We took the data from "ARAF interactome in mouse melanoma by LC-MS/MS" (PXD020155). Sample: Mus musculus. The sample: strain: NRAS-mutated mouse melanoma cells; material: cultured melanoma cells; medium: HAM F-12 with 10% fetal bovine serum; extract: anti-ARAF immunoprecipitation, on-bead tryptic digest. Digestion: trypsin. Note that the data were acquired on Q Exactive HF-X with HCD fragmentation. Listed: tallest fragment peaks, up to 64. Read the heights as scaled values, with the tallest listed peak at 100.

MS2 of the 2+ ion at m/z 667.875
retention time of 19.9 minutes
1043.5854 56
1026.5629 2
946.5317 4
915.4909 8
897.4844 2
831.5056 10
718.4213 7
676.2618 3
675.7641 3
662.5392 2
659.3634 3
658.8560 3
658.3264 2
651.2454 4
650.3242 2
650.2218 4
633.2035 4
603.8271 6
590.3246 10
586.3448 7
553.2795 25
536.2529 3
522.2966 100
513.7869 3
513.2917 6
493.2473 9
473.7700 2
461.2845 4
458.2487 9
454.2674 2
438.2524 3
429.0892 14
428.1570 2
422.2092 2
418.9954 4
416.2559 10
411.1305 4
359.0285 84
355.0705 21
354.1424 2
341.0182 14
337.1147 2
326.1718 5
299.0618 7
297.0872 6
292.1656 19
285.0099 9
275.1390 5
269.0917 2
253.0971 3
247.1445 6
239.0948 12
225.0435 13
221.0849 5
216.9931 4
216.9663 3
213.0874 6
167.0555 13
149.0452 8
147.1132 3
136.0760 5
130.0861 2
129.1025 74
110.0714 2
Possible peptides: {"YKPDLKEASRK": 0.99}
Molecular formula: C59H99N17O18 | Bonds covered: 8 of 10 | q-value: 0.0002 | Taxon: Mus musculus | Residues the ladder does not order: A8-R10
Identified fragments:
* 147.1132 = y1
* 461.2845 = y4
* 590.3246 = y5
* 718.4213 = y6
* 831.5056 = y7
* 416.2559 = y7^2
* 946.5317 = y8
* 473.7700 = y8^2
* 1043.5854 = y9
* 522.2966 = y9^2
* 586.3448 = y10^2
* 292.1656 = b2
* 129.1025 = y1-H2O
* 130.0861 = y1-NH3
* 1026.5629 = y9-NH3
* 513.2917 = y9-H2O^2
* 513.7869 = y9-NH3^2
* 275.1390 = b2-NH3
* 659.3634 = p-NH3^2
* 326.1718 = int PDL
* 454.2674 = int KPDL
* 136.0760 = Imm-Y